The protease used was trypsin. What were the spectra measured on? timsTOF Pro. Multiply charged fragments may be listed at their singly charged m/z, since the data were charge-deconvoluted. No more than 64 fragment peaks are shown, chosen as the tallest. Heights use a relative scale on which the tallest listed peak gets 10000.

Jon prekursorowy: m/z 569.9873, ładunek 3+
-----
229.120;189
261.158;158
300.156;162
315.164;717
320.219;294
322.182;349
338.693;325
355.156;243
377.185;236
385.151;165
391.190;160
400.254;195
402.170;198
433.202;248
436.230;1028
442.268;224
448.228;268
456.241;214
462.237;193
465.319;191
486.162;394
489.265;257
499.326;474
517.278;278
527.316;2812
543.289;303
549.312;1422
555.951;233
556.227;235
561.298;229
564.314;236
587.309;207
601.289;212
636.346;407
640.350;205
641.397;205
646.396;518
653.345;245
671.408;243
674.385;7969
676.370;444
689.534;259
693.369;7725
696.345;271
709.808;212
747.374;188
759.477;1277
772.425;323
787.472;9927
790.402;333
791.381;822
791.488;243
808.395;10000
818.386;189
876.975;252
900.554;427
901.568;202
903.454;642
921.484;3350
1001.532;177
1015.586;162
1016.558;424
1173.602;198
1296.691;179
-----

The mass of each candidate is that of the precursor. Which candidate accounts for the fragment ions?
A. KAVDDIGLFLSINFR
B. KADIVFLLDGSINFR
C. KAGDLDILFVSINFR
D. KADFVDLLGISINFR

Option B.

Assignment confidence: 99%
Peak assignments: 229.120 (int. DI) | 261.158 (int. FL) | 300.156 (int. ADI) | 315.164 (b3) | 322.182 (y2) | 436.230 (y3) | 442.268 (b8-NH3^2) | 462.237 (int. SINF) | 499.326 (a5) | 527.316 (b5) | 549.312 (y4) | 564.314 (parent-NH3^3) | 636.346 (y5) | 646.396 (a6) | 674.385 (b6) | 693.369 (y6) | 759.477 (a7) | 787.472 (b7) | 808.395 (y7) | 900.554 (b8) | 903.454 (y8-H2O) | 921.484 (y8) | 1015.586 (b9) | 1016.558 (y9-H2O)